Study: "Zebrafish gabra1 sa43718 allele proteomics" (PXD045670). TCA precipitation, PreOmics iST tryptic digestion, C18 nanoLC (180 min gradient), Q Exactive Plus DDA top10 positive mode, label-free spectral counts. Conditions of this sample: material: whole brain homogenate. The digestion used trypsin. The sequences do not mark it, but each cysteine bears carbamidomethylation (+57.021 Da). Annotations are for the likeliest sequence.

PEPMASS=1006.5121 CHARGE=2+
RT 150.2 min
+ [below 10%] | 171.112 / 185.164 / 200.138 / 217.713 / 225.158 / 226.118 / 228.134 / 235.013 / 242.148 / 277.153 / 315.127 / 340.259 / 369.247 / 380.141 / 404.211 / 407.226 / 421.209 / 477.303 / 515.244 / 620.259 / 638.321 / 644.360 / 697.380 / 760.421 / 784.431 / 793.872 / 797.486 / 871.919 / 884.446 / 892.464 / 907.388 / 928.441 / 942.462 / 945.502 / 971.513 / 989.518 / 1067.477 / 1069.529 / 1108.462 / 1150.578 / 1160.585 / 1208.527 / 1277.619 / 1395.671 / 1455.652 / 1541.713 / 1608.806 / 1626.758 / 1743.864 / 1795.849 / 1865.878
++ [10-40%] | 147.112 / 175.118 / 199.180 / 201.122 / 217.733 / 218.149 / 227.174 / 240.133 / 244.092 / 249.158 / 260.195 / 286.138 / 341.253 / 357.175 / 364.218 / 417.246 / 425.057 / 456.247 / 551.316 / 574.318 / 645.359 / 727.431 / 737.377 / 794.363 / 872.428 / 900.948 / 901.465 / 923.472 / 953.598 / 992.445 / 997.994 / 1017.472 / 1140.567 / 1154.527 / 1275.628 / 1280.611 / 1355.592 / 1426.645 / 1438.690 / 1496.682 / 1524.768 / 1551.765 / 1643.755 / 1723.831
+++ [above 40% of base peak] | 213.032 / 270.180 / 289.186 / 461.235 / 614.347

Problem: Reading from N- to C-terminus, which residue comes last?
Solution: Lysine, K.

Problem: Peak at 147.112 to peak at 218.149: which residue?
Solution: The spacing of 71.037 matches alanine (A), whose residue mass is 71.037.

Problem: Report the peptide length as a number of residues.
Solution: Its length is 19 residues.

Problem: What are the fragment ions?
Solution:
147.112: y1
200.138: y2-H2O
201.122: y2-NH3
218.149: y2
244.092: internal GDA
270.180: b3
286.138: internal IGD
289.186: y3
315.127: internal GDAA
341.253: a4
357.175: internal IGDA
369.247: b4
404.211: y4
417.246: internal GIVF
461.235: y5
574.318: y6
638.321: b12²⁺
737.377: y7
871.919: y16²⁺
872.428: y16²⁺ M+1
945.502: b9
997.994: p-NH3²⁺
1160.585: b11
1275.628: b12
1280.611: y12
1438.690: b13
1496.682: y14
1551.765: b14
1608.806: b15
1626.758: y15-NH3
1643.755: y15
1723.831: b16
1865.878: b18

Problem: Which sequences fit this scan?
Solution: VGIVFTDGRSQDYIGDAAK
Certainty: confident

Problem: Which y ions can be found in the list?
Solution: y1, y2, y3, y4, y5, y6, y7, y12, y14, y15 and y16.

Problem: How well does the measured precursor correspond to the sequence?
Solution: Using the theoretical m/z of 1006.5078, one obtains an error of +4.3 ppm.